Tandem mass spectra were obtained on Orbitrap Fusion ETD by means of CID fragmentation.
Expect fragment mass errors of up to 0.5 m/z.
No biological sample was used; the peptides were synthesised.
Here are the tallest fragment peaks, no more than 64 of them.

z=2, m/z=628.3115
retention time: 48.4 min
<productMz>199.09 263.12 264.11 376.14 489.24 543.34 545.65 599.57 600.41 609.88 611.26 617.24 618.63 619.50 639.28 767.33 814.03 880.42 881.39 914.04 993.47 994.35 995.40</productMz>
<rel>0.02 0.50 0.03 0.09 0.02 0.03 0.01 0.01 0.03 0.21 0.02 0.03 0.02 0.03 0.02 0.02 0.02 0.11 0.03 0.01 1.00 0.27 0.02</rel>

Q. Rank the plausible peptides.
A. DSHLWQLLPM[+15.9949] (0.99)

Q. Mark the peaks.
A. {"263.12": "y2", "376.14": "y3", "489.24": "y4", "600.41": "y5-NH3", "611.26": "a5", "617.24": "y5", "619.50": "p-H2O++", "639.28": "b5", "767.33": "b6", "880.42": "b7", "881.39": "b7 isotope", "993.47": "b8", "994.35": "b8 isotope"}

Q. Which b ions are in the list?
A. b5, b6, b7 and b8.